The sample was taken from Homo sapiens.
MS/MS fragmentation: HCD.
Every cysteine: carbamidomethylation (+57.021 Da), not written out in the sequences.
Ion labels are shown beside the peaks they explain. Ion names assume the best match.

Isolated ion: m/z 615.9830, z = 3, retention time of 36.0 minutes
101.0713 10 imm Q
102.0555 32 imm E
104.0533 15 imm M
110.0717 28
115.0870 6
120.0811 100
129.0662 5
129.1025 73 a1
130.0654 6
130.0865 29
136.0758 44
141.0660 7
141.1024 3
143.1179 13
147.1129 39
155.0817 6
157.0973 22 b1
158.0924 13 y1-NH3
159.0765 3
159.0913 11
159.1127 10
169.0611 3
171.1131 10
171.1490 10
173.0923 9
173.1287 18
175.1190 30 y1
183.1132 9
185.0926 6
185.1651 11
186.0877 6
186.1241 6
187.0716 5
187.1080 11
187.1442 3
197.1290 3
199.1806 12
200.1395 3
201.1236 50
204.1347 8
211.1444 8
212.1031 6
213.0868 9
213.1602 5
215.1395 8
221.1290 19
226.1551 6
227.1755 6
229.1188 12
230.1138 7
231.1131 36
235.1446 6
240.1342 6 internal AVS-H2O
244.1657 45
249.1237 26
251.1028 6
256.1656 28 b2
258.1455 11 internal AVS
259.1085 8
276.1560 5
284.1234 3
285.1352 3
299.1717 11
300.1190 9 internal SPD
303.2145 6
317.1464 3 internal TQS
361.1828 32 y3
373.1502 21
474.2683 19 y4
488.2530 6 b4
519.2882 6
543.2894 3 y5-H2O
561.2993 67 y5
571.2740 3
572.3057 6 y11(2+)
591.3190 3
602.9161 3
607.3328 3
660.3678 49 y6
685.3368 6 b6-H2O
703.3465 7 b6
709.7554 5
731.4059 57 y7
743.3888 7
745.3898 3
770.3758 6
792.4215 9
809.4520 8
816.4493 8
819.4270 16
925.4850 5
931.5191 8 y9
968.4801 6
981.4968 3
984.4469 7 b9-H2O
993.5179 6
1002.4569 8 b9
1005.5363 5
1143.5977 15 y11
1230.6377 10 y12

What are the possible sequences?
(+43.01)-IVMTQSPDSLAVSLGER - very strong, 99%

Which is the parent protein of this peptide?
Immunoglobulin kappa variable 4-1 (IGKV4-1, P06312), residues 22 to 38.

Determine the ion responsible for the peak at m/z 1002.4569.
The ion observed at m/z 1002.4569 is b9. It represents the first 9 residues (IVMTQSPDS), charge 1+.

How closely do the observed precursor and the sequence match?
The m/z should be 615.9840 in theory, so the error is -1.6 ppm.